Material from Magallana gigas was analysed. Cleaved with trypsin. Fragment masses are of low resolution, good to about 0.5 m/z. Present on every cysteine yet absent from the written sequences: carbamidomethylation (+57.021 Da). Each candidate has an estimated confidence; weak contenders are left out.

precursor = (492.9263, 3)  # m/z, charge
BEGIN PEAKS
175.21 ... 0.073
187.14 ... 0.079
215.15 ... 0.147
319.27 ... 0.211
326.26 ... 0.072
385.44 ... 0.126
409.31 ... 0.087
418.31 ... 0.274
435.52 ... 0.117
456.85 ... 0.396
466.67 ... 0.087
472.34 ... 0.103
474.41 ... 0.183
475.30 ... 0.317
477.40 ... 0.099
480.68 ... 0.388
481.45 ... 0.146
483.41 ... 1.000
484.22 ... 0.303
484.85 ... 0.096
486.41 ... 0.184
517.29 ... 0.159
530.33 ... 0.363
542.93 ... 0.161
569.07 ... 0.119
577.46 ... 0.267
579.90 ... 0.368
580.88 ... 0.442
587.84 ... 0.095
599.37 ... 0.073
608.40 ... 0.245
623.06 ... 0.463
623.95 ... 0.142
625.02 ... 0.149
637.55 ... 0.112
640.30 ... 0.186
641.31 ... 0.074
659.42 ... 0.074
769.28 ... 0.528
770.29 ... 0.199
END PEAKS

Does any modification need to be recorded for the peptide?
No reportable modification.

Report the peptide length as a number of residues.
Its length is 14 residues.

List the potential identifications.
SSQVDKSDIVVGSR (confidence 0.99)

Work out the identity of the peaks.
480.68 = b9++ or y9++ | 579.90 = b11++ | 530.33 = b10++ | 418.31 = y4 | 608.40 = b12++ | 319.27 = y3 | 517.29 = y5 or b5 | 587.84 = y11++ | 599.37 = b12-H2O++

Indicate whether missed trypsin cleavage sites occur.
Cleavage was missed after K6, for a total of 1.

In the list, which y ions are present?
y3, y4 and y11.

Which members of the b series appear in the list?
b10, b11 and b12.

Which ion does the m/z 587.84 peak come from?
m/z 587.84: y11++, the last 11 residues (VDKSDIVVGSR), charge 2+.